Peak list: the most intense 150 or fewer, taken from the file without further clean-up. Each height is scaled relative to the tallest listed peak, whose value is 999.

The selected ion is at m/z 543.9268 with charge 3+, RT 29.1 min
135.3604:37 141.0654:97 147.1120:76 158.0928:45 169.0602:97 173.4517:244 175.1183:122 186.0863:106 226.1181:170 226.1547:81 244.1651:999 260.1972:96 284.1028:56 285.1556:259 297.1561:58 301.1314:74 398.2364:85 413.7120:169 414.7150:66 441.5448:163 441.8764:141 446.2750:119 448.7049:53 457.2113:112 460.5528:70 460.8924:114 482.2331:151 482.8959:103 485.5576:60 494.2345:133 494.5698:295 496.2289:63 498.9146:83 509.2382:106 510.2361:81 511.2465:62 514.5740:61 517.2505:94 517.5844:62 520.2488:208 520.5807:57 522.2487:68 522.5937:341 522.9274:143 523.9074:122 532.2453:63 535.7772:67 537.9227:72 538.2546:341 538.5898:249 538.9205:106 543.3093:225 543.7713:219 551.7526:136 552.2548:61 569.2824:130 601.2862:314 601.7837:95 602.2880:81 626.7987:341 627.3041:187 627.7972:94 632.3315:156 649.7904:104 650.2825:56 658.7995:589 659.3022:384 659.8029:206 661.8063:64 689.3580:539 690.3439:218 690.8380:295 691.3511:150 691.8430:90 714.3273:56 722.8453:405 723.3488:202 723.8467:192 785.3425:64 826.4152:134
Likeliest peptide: ANKDVM(ox)EHGGESALR
Confidence in the match: 0.99
Competing matches: none in contention
Mods: oxidation on M6
Calculated monoisotopic mass: 1628.7577 Da
Matched intensity: 54%
Cleavages seen: 10 of 14
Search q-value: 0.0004
Matched peaks:
a2: 158.0928
b2-17: 169.0602
y1: 175.1183
b2: 186.0863
b3-17: 297.1561
y8^2+: 413.7120
y4: 446.2750
y13^3+: 482.2331
b5-17: 511.2465
y14^3+: 520.2488
y14^3+ isotope: 520.5807
prec-64^3+: 522.5937
prec-64^3+ isotope: 522.9274
prec-18^3+: 537.9227
prec-17^3+: 538.2546
prec-17^3+ isotope: 538.5898
prec-17^3+ 2nd isotope: 538.9205
y10^2+: 551.7526
y10^2+ isotope: 552.2548
y11-64^2+: 569.2824
y11^2+: 601.2862
y11^2+ isotope: 601.7837
y11^2+ 2nd isotope: 602.2880
y12-64^2+: 626.7987
y12-64^2+ isotope: 627.3041
y6: 632.3315
y12-18^2+: 649.7904
y12-17^2+: 650.2825
y12^2+: 658.7995
y12^2+ isotope: 659.3022
y12^2+ 2nd isotope: 659.8029
y7: 689.3580
y13-17^2+: 714.3273
y13^2+: 722.8453
y13^2+ isotope: 723.3488
y13^2+ 2nd isotope: 723.8467
y8: 826.4152

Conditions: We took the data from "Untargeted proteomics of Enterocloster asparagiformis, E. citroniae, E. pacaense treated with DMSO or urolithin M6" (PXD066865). Sample details: material: cell lysate; treatment: vehicle (DMSO); time: 4 h. Protein digestion was performed with trypsin. Recorded on Orbitrap Fusion.